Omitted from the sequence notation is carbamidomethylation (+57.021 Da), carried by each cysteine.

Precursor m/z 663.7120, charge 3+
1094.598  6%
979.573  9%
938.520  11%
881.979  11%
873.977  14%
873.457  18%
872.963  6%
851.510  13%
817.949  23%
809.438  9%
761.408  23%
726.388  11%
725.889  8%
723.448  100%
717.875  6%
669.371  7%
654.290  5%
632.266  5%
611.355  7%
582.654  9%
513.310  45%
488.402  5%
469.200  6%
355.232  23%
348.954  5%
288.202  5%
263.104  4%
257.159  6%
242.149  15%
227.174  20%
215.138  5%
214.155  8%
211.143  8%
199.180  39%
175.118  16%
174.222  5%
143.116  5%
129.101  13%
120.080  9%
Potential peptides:
1) ILQLANDKNQQPLPQIR (prob. 0.99)
Mods: none
Elemental formula: C87H149N27O26
Calculated mass: 1988.1167 Da
Matched intensity: 79%
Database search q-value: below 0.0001
Organism: Caenorhabditis elegans
Precursor neutral mass: 1988.114 Da
Explained peaks:
ion	m/z
y1	175.118
a2	199.180
internal PL	211.143
internal LQ-CO	214.155
b2	227.174
internal LQ	242.149
y4++	257.159
y2	288.202
b3	355.232
y4	513.310
y10++	611.355
y6	723.448
y12++	725.889
y12++ iso1	726.388
y13++	761.408
y14-NH3++	809.438
y14++	817.949
y7	851.510
y15-NH3++	873.457
y15++	881.979
y16++	938.520
y8	979.573

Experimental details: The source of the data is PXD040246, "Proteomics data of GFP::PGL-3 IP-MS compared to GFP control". Organism: Caenorhabditis elegans. Sample details: material: embryos; treatment: heat stress (26 °C); extract: GFP-Trap immunoprecipitation. The peptides result from digestion with trypsin. MS instrument: Orbitrap Exploris 480 | fragmentation: HCD.